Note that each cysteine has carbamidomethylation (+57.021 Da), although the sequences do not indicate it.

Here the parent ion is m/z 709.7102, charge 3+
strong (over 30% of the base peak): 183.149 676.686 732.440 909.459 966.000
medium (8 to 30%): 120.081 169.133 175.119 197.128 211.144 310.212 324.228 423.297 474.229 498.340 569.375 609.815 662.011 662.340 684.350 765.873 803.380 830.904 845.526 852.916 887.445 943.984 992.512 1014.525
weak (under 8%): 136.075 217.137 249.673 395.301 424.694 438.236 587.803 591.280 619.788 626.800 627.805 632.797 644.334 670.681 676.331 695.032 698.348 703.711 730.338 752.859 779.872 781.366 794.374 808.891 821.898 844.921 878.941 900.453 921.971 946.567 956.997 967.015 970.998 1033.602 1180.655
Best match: VPIIVTGNDFSTLYAPLIR plus a calcium ion in place of two protons (+37.947 Da), site not determined (high, 90%)
Peak identities: y18+++ = 676.686; y16++ = 909.459; y6 = 732.440; internal PI-CO = 183.149; y17++ = 966.000; y15++ = 852.916; b2 = 197.128; internal PI = 211.144; a2 = 169.133; y4 = 498.340; y14++ = 803.380; y5 = 569.375; y18++ = 1014.525; y1 = 175.119; b3 = 310.212; internal PII = 324.228; imm. F = 120.081; y7 = 845.526; b4 = 423.297; precursor-H2O+++ = 703.711; y13++ = 752.859; y16-H2O++ = 900.453; y4++ = 249.673; imm. Y = 136.075; a4 = 395.301; y9 = 1033.602; y8 = 946.567; y17-H2O++ = 956.997; y17+++ = 644.334; y14-H2O++ = 794.374

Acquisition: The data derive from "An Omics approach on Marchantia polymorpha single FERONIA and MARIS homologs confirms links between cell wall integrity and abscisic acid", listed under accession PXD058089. Source organism: Marchantia polymorpha. Recorded for this sample: run type: fraction series; material: thallus with rhizoids; pooled conditions: Tak-1, Tak-2, Mpfer-1, Mpmri-1; extract: strong cation exchange fractionation; fraction: SCX fraction 7. Proteolysis was carried out with trypsin. Measured on Q Exactive Plus (HCD).